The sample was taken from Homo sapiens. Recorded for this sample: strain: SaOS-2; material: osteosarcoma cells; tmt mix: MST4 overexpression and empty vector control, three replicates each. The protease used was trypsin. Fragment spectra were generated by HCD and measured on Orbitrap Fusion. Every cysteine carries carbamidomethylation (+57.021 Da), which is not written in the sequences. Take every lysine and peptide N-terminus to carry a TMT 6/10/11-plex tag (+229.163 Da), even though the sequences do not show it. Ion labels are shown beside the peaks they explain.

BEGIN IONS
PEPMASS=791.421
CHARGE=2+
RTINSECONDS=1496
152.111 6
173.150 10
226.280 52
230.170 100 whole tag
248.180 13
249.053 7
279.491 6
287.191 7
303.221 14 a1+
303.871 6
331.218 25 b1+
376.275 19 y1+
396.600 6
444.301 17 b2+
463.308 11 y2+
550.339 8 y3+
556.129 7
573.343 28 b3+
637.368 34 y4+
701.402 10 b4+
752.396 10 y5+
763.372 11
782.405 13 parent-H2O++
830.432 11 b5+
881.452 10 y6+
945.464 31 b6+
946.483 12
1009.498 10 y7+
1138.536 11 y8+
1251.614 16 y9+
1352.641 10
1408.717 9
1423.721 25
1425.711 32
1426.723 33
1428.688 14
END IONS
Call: TLEQEDSSSK
ID confidence: confident, 99%
Mods: only the fixed ones
Formula: C60[13C]8H114N14[15N]2O26
Bond coverage: 9 of 9
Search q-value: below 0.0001
From protein: Probable helicase senataxin (SETX, Q7Z333)
Residues: 2663-2672
Species: Homo sapiens